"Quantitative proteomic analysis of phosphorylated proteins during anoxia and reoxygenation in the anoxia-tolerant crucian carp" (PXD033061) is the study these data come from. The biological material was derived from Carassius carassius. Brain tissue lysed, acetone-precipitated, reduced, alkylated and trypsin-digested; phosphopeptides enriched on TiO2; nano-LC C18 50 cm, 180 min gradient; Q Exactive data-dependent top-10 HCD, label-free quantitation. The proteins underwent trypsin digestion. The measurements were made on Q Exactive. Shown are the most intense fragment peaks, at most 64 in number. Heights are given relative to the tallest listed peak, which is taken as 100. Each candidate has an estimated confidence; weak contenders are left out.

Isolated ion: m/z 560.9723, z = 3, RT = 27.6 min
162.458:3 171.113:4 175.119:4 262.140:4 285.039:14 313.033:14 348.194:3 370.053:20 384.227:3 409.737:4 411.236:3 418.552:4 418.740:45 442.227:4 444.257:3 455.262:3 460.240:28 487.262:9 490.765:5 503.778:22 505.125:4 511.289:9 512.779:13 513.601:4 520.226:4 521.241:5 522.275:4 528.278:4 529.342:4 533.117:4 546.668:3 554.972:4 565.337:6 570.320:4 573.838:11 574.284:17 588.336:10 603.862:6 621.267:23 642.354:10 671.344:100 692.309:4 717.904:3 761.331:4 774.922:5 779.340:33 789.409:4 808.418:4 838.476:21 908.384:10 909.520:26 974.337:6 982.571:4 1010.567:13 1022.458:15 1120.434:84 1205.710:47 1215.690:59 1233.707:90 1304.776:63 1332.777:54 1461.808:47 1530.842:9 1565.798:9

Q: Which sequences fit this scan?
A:
#1 SSLRPTPVATPSASPGR (0.99)

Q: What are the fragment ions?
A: {"y1": 175.119, "b8-NH3 2+": 411.236, "b4": 444.257, "b9 2+": 455.262, "y5": 487.262, "parent-H2O 3+": 554.972, "y6": 574.284, "b6": 642.354, "y7": 671.344, "b8": 838.476, "b9": 909.520, "a10": 982.571, "b10": 1010.567}
Likely co-fragmented peptide: IARPIRPSPASSVESATDEEK (4+), giving y4 520.226, y6 692.309, y7 779.340, y8 908.384, b12 1233.707, b13 1332.777, b14 1461.808